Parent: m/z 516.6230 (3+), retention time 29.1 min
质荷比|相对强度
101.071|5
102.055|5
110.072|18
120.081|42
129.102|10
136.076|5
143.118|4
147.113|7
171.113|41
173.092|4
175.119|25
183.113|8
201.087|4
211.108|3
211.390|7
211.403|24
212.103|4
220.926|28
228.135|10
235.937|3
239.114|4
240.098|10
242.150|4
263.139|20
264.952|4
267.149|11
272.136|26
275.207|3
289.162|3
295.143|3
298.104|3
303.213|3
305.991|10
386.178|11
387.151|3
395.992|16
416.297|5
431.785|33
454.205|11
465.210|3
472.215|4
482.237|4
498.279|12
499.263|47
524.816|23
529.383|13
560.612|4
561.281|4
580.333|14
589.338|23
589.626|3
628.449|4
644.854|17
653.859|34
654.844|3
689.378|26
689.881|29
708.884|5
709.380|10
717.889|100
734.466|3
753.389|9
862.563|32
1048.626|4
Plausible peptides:
1) LGAEEGEPHVLLRK [near certain, 99%]
Calculated monoisotopic mass: 1546.8467 Da
Mass error: +0.3 ppm
Bonds covered: 11 of 13
From protein: E3 ubiquitin-protein ligase CHFR (CHFR, Q96EP1)
Neutral mass: 1546.847 Da
Order not shown by the fragments: G6-E7, P8-H9
Fragment assignments:
102.055: imm. E
110.072: imm. H
129.102: y1-H2O
143.118: a2
147.113: y1
171.113: b2
173.092: int(AE-CO)
201.087: int(AE)
242.150: b3
303.213: y2
387.151: int(GAEE)
416.297: y3
431.785: y7++
524.816: y9++
529.383: y4
580.333: y10-H2O++
589.338: y10++
628.449: y5
644.854: y11-H2O++
653.859: y11++
689.378: y12++
689.881: y12++ M+1
708.884: y13-H2O++
709.380: y13-NH3++
717.889: y13++
862.563: y7
1048.626: y9

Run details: Taxonomy: Homo sapiens. Conditions of this sample: strain: U2OS; material: cells; method: Q Exactive HF; fraction: F2. The proteins underwent trypsin digestion. The technique used to fragment the peptides was HCD.